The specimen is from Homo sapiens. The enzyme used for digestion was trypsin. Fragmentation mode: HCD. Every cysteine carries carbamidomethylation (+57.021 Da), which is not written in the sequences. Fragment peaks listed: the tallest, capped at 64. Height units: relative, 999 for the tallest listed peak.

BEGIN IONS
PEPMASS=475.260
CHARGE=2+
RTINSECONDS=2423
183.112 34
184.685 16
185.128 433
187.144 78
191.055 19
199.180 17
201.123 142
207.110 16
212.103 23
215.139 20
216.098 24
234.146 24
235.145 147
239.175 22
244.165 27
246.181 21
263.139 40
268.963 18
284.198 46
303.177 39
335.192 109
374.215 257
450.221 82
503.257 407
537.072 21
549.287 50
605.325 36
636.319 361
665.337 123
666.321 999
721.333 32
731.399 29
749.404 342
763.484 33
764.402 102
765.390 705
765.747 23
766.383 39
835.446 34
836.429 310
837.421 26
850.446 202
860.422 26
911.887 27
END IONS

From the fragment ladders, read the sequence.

The precursor is at m/z 475.260, its charge is 2+, and its neutral mass is 948.505 Da.

y ladder (C-terminus first), start = water + proton (19.018):
y 303.177: +284.159 = possibly Q + R (order not shown)
y 374.215: +71.038 = A
y 503.257: +129.042 = possibly E
y 666.321: +163.064 = Y
y 765.390: +99.069 = V
y 836.429: +71.039 = A
Taking the last y ion from MH+ leaves 113.08 = L/I

For the b series, read from the N-terminus and start from a proton (1.007):
b2 185.128: +184.121 = possibly A + L/I (order not shown)
b3 284.198: +99.070 = V

Result: LAVY<gap 129.042>A<gap 284.159>, incomplete where a mass is shown. Leu and Ile weigh the same, so both are written L.

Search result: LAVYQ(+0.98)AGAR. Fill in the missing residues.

129.042 = Q(+0.98) (calculated 129.043)
284.159 = GAR (calculated 284.160)
Calculated mass 948.503 Da; observed 948.505 Da.

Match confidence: secure, 99%
Ions assigned:
- 185.128: b2
- 235.145: int VY-CO
- 263.139: int VY
- 284.198: b3
- 303.177: y3
- 374.215: y4
- 503.257: y5
- 666.321: y6
- 765.390: y7
- 836.429: y8